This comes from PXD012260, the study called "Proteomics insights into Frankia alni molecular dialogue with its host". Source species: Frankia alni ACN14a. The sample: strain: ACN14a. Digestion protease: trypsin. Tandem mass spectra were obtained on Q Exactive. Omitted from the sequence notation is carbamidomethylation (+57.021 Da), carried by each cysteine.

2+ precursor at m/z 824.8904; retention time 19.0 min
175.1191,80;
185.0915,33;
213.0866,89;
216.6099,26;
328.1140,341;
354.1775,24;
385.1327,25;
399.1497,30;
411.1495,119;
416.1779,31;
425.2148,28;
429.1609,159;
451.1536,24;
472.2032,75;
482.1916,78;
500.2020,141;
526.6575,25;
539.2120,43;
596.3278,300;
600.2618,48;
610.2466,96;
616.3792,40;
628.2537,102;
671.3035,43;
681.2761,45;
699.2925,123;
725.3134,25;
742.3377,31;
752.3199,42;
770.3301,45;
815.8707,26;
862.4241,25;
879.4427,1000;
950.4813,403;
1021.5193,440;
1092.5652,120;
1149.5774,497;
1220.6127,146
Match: PDDTAGAAAPADGGHGLR 0.99
Modified residues: none; Elemental formula: C67H105N23O26; Monoisotopic mass: 1647.7601 Da; Precursor mass error: +3.7 ppm; Share of listed intensity explained: 93%; Cleavages seen: 10 of 17; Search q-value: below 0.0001; Protein: Camphor 5-monooxygenase (P450cam) (FRAAL3826, Q0RJ44); Species: Frankia alni; Observed mass: 1647.766 Da; Order taken from the database: P1-D2, P10-D12, G13-L17
Peak annotations: 879.44 [y9]; 1149.58 [y13]; 1021.52 [y11]; 950.48 [y10]; 328.11 [b3]; 596.33 [y6]; 429.16 [b4]; 1220.61 [y14]; 500.20 [b5]; 699.29 [b8]; 1092.57 [y12]; 411.15 [b4-H2O]; 628.25 [b7]; 610.25 [b7-H2O]; 213.09 [b2]; 175.12 [y1]; 482.19 [b5-H2O]; 472.20 [a5]; 600.26 [a7]; 770.33 [b9]; 671.30 [a8]; 539.21 [b6-H2O]; 752.32 [b9-H2O]; 185.09 [a2]; 742.34 [a9]; 862.42 [y9-NH3]